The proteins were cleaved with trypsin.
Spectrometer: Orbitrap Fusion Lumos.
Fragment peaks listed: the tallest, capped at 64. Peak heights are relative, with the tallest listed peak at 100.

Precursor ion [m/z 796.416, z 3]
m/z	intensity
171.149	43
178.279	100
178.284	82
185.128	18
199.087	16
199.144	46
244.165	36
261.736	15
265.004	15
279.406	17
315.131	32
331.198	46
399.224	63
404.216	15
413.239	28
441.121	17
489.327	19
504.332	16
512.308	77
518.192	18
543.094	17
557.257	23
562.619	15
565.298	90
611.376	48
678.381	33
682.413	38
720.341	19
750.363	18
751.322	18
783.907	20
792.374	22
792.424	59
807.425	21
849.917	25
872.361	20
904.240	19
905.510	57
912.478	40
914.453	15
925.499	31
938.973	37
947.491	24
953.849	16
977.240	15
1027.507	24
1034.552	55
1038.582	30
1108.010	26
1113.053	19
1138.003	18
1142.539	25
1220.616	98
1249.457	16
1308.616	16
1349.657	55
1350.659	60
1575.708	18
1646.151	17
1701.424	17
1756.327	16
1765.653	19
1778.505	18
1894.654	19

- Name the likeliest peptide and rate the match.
  VVEAIVADQIEGEELNISFSPK
Confidence: 99%

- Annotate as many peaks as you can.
  a(2) at 171.149, internal-AI at 185.128, b(2) at 199.144, y(2) at 244.165, internal-ADQ at 315.131, y(3) at 331.198, b(4) at 399.224, internal-VEAI at 413.239, b(5) at 512.308, y(5) at 565.298, b(6) at 611.376, y(6) at 678.381, b(7) at 682.413, y(7) at 792.424, y(8) at 905.510, b(9) at 925.499, y(9) at 1034.552, b(10) at 1038.582, y(11) at 1220.616, y(12) at 1349.657, y(12) 13C at 1350.659

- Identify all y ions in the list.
  y2, y3, y5, y6, y7, y8, y9, y11 and y12.

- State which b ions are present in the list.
  b2, b4, b5, b6, b7, b9 and b10.